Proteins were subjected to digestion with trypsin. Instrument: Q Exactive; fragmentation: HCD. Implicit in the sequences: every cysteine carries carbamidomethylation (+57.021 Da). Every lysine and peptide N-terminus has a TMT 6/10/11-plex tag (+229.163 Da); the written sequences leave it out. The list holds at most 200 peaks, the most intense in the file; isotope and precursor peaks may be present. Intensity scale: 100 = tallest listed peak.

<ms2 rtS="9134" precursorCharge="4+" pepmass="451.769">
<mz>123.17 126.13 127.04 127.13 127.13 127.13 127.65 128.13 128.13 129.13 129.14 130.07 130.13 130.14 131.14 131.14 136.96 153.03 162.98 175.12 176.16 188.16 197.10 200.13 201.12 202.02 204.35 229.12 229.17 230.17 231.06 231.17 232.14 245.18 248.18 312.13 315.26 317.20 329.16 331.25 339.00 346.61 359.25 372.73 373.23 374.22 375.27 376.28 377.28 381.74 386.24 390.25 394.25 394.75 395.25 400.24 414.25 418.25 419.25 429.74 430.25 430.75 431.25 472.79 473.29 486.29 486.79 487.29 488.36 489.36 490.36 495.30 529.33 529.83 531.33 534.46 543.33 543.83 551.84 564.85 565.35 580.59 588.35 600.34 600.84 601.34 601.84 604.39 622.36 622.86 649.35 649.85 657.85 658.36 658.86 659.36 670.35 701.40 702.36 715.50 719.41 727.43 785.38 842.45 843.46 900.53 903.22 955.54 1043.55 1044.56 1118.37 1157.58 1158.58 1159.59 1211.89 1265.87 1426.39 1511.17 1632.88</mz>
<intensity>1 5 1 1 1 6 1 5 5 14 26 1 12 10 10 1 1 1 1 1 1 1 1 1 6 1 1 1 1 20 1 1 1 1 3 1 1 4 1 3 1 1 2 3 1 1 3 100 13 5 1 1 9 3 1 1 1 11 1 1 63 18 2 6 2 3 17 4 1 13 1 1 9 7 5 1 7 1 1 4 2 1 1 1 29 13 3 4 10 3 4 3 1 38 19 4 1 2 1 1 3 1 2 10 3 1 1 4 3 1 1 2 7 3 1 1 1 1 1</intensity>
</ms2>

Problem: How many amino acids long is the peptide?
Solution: 12 residues long.

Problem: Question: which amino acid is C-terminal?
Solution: K, that is, lysine.

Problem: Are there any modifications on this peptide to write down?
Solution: No, none to report.

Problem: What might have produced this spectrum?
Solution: STIGRDLIDDLK
Confidence in the match: firm, 99%

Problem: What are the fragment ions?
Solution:
reporter ion: 126.13
reporter ion: 127.13
reporter ion: 127.13
reporter ion: 127.13
reporter ion: 128.13
reporter ion: 128.13
reporter ion: 129.13
reporter ion: 129.14
reporter ion: 130.13
reporter ion: 130.14
reporter ion: 131.14
reporter ion: 131.14
DL-CO internal: 201.12
DL internal: 229.12
tag ion: 230.17
DD internal: 231.06
tag ion 13C: 231.17
y2^2: 245.18
b1: 317.20
GRD internal: 329.16
y1-NH3: 359.25
b5^2: 372.73
b5^2 13C: 373.23
y1: 376.28
y1 13C: 377.28
a2: 390.25
b2-H2O: 400.24
b2: 418.25
b2 13C: 419.25
b6^2: 430.25
b6^2 13C: 430.75
b6^2 13C2: 431.25
b7^2: 486.79
b7^2 13C: 487.29
y2: 489.36
y2 13C: 490.36
b3: 531.33
b8^2: 543.33
b8^2 13C: 543.83
b4: 588.35
y8-NH3^2: 600.34
b9^2: 600.84
b9^2 13C: 601.34
b9^2 13C2: 601.84
y3: 604.39
b10-H2O^2: 649.35
b10-H2O^2 13C: 649.85
b10^2: 658.36
b10^2 13C: 658.86
b10^2 13C2: 659.36
y4-H2O: 701.40
y4: 719.41
b5-NH3: 727.43
b6-NH3: 842.45
b6-NH3 13C: 843.46
b7-NH3: 955.54

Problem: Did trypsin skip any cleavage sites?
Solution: Yes; the enzyme missed 1, after R5.